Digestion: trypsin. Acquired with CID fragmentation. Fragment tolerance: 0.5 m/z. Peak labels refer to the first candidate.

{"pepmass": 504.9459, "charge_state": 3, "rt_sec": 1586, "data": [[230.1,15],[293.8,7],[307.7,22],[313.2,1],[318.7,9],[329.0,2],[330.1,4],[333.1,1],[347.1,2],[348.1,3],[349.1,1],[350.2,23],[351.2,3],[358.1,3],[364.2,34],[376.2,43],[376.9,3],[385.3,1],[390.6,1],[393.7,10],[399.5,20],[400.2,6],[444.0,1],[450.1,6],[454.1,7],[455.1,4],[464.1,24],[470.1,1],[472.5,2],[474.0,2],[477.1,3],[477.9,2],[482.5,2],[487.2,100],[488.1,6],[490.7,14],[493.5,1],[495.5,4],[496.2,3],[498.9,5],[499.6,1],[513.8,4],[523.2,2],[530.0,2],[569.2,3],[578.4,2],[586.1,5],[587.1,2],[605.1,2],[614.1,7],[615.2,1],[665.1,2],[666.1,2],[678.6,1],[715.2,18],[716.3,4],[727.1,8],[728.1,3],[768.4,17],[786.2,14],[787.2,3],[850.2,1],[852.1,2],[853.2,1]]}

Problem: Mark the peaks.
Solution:
- y1 +K(tmt), 376.2
- y2 +E(-h2o), 487.2
- y4 +EV, 715.2
- y5 +A, 786.2
- y5^2, 393.7
- y6^2 +I, 450.1
- b2 +(tmt)-SH, 454.1
- b3 +C(cam), 614.1
- b3^2, 307.7
- b4 +I, 727.1
- b4^2, 364.2
- b6^2 +AE, 464.1
- b7^2 +V, 513.8
- y5-H2O, 768.4
- b5^2 or y8^3, 399.5
- y2+i, 488.1
- b3+i, 615.2
- y4+i, 716.3
- b4+i, 728.1
- y5+i, 787.2

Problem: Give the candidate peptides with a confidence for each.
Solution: (tmt)-SHC(cam)IAEVE(-h2o)K(tmt) 0.90